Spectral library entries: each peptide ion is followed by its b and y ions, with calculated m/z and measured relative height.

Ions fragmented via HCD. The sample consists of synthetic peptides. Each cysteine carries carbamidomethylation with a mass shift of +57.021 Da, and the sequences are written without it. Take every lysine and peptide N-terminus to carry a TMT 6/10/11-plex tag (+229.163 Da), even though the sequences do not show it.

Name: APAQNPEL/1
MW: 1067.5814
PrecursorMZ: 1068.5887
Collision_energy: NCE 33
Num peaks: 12
261.145 1 y2
301.207 81 b1
358.197 27 y3
398.260 10 b2
469.297 31 b3
472.240 10 y4
597.356 59 b4
600.299 3 y5
711.399 100 b5
768.389 40 y7
808.451 4 b6
937.494 13 b7

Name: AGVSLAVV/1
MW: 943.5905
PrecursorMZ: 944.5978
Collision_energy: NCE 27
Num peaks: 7
301.207 10 b1
358.229 7 b2
457.297 33 b3
544.329 27 b4
657.413 52 b5
728.450 97 b6
827.519 100 b7

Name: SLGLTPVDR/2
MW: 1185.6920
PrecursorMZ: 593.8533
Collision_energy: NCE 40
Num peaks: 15
175.119 100 y1
290.146 5 y2
317.202 29 b1
389.214 1 y3
430.286 12 b2
486.267 16 y4
487.308 34 b3
587.315 5 y5
600.392 36 b4
700.399 3 y6
701.440 32 b5
757.420 10 y7
870.504 6 y8
897.561 2 b7
1012.588 6 b8

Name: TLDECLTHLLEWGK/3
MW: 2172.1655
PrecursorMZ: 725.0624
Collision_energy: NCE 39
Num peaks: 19
331.218 10 b1
376.276 30 y1
433.297 98 y2
444.302 10 b2
556.327 6 y7++
559.329 48 b3
600.300 80 b8++
619.377 100 y3
656.842 35 b9++
688.371 40 b4
713.384 13 b10++
748.419 79 y4
777.905 11 b11++
848.402 71 b5
861.503 99 y5
961.486 48 b6
974.587 41 y6
1062.534 85 b7
1111.646 8 y7

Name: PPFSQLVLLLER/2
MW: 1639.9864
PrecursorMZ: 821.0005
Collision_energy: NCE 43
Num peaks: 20
175.119 100 y1
304.162 12 y2
327.223 8 b1
417.246 13 y3
530.330 15 y4
571.344 22 b3
643.414 15 y5
658.376 18 b4
742.482 10 y6
786.435 64 b5
855.566 16 y7
899.519 64 b6
983.625 11 y8
998.587 39 b7
1070.657 13 y9
1111.671 20 b8
1217.725 7 y10
1224.755 8 b9
1314.778 34 y11
1466.882 13 b11

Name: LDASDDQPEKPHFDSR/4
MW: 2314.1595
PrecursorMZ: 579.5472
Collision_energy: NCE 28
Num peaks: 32
175.119 1 y1
262.151 36 y2
331.156 2 y5++
343.254 2 b1
372.543 6 y7+++
377.178 2 y3
379.683 11 y6++
447.909 32 y9+++
458.281 9 b2
490.595 13 y10+++
524.246 5 y4
528.937 9 y11+++
529.318 12 b3
558.312 10 y7++
567.279 3 y12+++
597.981 5 b12+++
616.350 16 b4
619.969 2 y14+++
622.833 8 y8++
647.004 1 b13+++
661.305 2 y5
671.359 100 y9++
685.346 30 b14+++
714.357 2 b15+++
731.377 21 b5
735.389 3 y10++
758.358 12 y6
779.412 10 b10++
792.902 3 y11++
846.404 30 b6
850.416 1 y12++
974.463 9 b7

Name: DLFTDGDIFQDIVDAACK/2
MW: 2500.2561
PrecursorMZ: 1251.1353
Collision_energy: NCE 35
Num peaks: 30
345.197 52 b1
376.276 30 y1
458.281 41 b2
536.306 41 y2
605.350 36 b3
607.344 30 y3
678.381 91 y4
706.397 15 b4
793.408 41 y5
821.424 100 b5
878.446 9 b6
892.476 28 y6
993.473 81 b7
1005.560 36 y7
1106.557 31 b8
1120.587 21 y8
1248.646 14 y9
1253.625 18 b9
1381.684 10 b10
1395.714 24 y10
1496.711 33 b11
1508.798 22 y11
1609.795 8 b12
1623.825 3 y12
1680.846 27 y13
1708.863 5 b13
1795.873 3 y14
1823.890 13 b14
1894.927 3 b15
1896.921 8 y15

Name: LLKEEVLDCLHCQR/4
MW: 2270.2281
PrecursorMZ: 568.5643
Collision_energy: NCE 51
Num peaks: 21
175.119 34 y1
300.637 12 y4++
303.178 15 y2
343.254 41 b1
357.179 1 y5++
407.302 30 b3++
456.338 25 b2
463.208 48 y3
471.823 52 b4++
536.344 100 b5++
585.879 15 b6++
600.267 36 y4
642.421 4 b7++
699.934 13 b8++
713.351 7 y5
813.596 1 b3
873.382 8 y6
942.639 2 b4
988.409 6 y7
1071.681 4 b5
1101.493 2 y8

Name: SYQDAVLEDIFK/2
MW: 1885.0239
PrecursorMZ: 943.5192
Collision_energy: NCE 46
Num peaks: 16
317.202 50 b1
376.276 29 y1
480.266 22 b2
497.295 7 y6++
523.344 20 y2
608.324 16 b3
636.428 11 y3
723.351 100 b4
751.455 3 y4
794.388 37 b5
880.498 2 y5
893.457 12 b6
993.582 2 y6
1006.541 3 b7
1135.583 1 b8
1250.610 4 b9

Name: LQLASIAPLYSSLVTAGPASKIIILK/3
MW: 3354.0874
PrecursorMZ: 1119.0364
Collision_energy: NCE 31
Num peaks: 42
343.254 18 b1
376.276 29 y1
471.313 14 b2
489.360 21 y2
584.397 14 b3
602.444 14 y3
636.955 7 y7++
655.434 25 b4
715.528 14 y4
721.000 29 y9++
742.466 21 b5
749.510 39 y10++
785.029 21 y11++
828.612 7 y5
835.553 29 y12++
855.550 36 b6
885.087 11 y13++
926.587 100 b7
941.629 7 y14++
1028.661 4 y16++
1136.724 14 b9
1185.870 4 y6
1215.261 68 y19++
1250.780 46 y20++
1264.249 11 b21++
1299.787 7 b10
1307.322 11 y21++
1320.791 14 b22++
1350.838 18 y22++
1377.333 14 b23++
1386.356 18 y23++
1386.819 18 b11
1440.992 25 y9
1442.898 11 y24++
1490.417 11 b25++
1498.013 32 y10
1506.927 7 y25++
1569.050 11 y11
1586.936 4 b13
1670.098 18 y12
1686.004 4 b14
1769.167 4 y13

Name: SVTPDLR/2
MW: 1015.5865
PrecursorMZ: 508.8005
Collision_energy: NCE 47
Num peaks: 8
175.119 45 y1
288.203 100 y2
317.202 26 b1
416.271 18 b2
500.283 2 y4
517.318 18 b3
601.330 1 y5
729.398 12 b5

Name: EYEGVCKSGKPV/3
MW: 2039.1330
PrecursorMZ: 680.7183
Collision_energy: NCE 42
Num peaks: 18
215.139 51 y2
359.213 100 b1
522.276 34 b2
537.358 6 y6++
572.397 14 y3
617.373 25 y7++
629.418 26 y4
651.319 53 b3
662.852 13 b7++
695.418 38 y9++
706.368 9 b8++
708.340 45 b4
716.450 43 y5
734.879 15 b9++
759.939 12 y10++
807.409 35 b5
841.471 28 y11++
967.439 14 b6